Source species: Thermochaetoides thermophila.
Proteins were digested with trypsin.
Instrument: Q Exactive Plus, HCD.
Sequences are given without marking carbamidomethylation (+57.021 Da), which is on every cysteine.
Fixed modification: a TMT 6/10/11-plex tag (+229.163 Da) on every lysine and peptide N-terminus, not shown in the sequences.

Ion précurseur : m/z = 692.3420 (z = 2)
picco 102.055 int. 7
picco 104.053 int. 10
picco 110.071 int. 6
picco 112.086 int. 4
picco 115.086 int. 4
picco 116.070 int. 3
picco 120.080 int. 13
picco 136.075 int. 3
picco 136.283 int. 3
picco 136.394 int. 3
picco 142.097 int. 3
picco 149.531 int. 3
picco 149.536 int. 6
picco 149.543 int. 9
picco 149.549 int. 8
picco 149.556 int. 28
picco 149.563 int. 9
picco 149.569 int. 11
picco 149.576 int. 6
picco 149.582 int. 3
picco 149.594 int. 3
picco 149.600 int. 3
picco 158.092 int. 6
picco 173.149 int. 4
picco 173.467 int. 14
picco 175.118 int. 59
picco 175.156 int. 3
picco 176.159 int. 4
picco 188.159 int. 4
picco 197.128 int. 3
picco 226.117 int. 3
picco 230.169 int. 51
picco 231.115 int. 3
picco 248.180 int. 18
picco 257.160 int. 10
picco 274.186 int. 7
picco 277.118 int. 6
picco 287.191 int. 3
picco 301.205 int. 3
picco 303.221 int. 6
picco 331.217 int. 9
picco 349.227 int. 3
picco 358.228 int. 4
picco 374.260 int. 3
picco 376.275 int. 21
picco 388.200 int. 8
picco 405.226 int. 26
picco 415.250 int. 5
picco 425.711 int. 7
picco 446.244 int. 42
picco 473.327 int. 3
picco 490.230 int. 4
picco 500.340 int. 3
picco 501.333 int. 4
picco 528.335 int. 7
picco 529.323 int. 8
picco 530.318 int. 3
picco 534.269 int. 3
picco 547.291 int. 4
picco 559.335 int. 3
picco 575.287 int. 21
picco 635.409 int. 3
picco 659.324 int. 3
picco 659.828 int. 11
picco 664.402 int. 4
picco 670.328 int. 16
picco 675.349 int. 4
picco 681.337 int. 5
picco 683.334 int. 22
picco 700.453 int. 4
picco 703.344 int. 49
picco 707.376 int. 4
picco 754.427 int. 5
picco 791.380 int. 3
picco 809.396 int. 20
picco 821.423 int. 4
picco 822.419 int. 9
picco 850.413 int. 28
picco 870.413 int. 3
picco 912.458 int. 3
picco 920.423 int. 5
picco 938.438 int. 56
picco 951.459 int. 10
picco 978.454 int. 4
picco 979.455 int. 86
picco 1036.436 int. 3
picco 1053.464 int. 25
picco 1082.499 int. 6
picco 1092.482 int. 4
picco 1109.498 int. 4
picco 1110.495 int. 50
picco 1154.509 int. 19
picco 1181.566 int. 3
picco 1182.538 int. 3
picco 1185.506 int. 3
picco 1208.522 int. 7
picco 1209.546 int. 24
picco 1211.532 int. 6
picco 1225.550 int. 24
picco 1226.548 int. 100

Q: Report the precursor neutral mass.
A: 1382.669 Da, i.e. (m/z − 1.00728) × 2.

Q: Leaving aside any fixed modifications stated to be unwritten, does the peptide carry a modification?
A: No, none.

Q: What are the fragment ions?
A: 175.12 (y1); 274.19 (y2); 405.23 (y3); 534.27 (y4); 681.34 (y5); 809.40 (y6); 938.44 (y7); 1053.46 (y8); 331.22 (b1); 446.24 (b2); 575.29 (b3); 703.34 (b4); 850.41 (b5); 979.46 (b6); 1110.50 (b7); 158.09 (y1-NH3); 257.16 (y2-NH3); 388.20 (y3-NH3); 791.38 (y6-H2O); 920.42 (y7-H2O); 1036.44 (y8-NH3); 1092.48 (b7-H2O); 303.22 (a1); 547.29 (a3); 675.35 (a4); 822.42 (a5); 951.46 (a6); 1082.50 (a7); 683.33 (precursor-H2O++); 231.12 (int. MV); 277.12 (int. FE); 102.06 (imm E); 104.05 (imm M); 112.09 (imm R-NH3); 120.08 (imm F); 230.17 (whole tag)

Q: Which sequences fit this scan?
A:
1. TDEQFEMVR (0.99)